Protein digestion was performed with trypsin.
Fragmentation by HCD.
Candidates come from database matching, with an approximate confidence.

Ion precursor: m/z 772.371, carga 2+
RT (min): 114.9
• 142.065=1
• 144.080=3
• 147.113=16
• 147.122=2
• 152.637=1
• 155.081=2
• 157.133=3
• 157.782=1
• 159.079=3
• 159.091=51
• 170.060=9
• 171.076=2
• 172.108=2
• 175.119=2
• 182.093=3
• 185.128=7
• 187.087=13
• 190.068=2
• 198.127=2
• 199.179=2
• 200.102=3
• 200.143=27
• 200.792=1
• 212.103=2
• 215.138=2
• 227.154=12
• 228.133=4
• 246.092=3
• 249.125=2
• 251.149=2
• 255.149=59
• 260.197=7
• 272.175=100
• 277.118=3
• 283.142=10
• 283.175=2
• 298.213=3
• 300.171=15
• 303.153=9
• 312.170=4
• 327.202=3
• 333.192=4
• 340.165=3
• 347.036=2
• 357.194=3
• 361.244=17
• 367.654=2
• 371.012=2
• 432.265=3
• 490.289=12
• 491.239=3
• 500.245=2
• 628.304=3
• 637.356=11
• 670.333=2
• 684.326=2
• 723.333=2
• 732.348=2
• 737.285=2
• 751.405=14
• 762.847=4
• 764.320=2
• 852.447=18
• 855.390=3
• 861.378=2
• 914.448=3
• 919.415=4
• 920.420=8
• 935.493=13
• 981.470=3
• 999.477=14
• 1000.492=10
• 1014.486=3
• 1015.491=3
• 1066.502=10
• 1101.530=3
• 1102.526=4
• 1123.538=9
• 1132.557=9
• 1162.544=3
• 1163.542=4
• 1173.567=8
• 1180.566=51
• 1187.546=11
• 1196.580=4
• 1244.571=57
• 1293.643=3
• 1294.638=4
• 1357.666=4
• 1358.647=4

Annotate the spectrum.
147.113 y1 +K, 260.197 y2 +I, 361.244 y3 +T, 490.289 y4 +E, 637.356 y5 +F, 751.405 y6 +N, 852.447 y7 +T, 999.477 y8 +M(ox), 500.245 y8++, 1187.546 y10 +GM, 1244.571 y11 +G, 1357.666 y12 +L, 300.171 b2 +WL, 357.194 b3 +G, 981.470 y8-H2O, 491.239 y8-H2O++, 1180.566 y11-CH4SO, 670.333 y12-H2O++, 272.175 a2, 215.138 internal-TI, 228.133 internal-LGG, 246.092 internal-GGM, 249.125 internal-FE-CO, 277.118 internal-FE, 159.091 immonium W

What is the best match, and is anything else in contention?
WLGGMM(ox)TNFETIK [0.99]